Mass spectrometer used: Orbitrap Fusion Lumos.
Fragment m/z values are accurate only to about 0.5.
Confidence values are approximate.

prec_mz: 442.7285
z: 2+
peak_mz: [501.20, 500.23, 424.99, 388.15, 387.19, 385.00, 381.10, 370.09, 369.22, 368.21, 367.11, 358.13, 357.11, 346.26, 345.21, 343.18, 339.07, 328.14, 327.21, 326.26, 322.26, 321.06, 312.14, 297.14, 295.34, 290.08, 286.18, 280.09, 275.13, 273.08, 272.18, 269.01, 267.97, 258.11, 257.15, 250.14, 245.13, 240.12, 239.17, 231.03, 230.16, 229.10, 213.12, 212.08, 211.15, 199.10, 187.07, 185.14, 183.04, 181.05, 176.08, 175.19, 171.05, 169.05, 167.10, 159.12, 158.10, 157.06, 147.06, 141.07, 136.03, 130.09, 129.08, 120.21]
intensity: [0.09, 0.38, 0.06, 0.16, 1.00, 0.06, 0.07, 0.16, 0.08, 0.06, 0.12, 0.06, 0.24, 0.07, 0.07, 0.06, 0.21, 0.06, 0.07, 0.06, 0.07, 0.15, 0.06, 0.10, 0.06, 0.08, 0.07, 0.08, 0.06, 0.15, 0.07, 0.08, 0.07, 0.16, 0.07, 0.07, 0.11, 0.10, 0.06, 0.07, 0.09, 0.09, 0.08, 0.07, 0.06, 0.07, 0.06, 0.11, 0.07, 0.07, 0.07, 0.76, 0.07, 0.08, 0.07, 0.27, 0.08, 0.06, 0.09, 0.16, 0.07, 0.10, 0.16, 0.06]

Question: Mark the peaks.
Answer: 175.19 = y1 +R; 290.08 = y2 +D; 387.19 = y3 +P; 500.23 = y4 +I; 199.10 = b2 +(pyro)-QS; 286.18 = b3 +S; 273.08 = y2-NH3; 370.09 = y3-NH3; 181.05 = b2-H2O; 267.97 = b3-H2O; 269.01 = b3-NH3; 367.11 = b4-H2O; 171.05 = a2; 258.11 = a3; 388.15 = y3 isotope; 501.20 = y4 isotope

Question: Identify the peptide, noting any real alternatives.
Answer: (pyro)-QSSVIPDR [almost certain]

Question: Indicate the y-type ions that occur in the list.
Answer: y1, y2, y3 and y4.

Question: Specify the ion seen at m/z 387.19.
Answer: It is y3 at m/z 387.19: the last 3 residues (PDR), charge 1+.

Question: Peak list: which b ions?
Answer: b2 and b3.

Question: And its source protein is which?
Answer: Pyridoxine-5'-phosphate oxidase (Pnpo, Q91XF0), residues 174 to 181.